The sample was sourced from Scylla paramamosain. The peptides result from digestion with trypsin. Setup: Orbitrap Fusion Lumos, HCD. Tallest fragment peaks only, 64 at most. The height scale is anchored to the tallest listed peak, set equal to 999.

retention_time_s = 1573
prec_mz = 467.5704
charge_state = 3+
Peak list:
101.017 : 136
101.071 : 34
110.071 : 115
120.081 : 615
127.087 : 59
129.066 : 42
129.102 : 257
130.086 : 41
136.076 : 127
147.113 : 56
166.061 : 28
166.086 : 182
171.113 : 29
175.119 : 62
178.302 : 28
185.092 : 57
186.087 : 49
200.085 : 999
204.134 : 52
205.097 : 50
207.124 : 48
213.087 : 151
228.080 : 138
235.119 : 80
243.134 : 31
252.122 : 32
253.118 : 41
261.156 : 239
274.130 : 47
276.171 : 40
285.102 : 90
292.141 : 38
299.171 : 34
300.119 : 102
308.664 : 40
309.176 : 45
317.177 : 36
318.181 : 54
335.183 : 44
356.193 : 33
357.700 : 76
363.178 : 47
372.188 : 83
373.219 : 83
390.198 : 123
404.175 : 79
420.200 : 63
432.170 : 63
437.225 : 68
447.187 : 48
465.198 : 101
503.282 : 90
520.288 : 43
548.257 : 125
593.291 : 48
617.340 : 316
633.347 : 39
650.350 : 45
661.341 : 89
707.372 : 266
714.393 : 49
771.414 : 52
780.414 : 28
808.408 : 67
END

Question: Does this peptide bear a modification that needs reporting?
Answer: No, none to report.

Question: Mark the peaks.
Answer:
y(1) 166.086
y(2) 253.118
y(4) 465.198
y(5) 593.291
b(2) 129.066
b(4) 363.178
b(5) 420.200
b(6) 548.257
b(7) 661.341
b(8) 808.408
y(4)-H2O 447.187
a(2) 101.071
a(4) 335.183
a(7) 633.347
a(8) 780.414
internal GPH 292.141
internal GQL 299.171
internal PDS 300.119
imm(H) 110.071
imm(F) 120.081

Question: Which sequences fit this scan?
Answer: AGPHGQLFKPDSF (prob. 0.99)

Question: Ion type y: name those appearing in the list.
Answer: y1, y2, y4 and y5.

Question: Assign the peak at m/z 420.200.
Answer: The peak at m/z 420.200 is assigned to b(5), which represents the first 5 residues (AGPHG), charge 1+.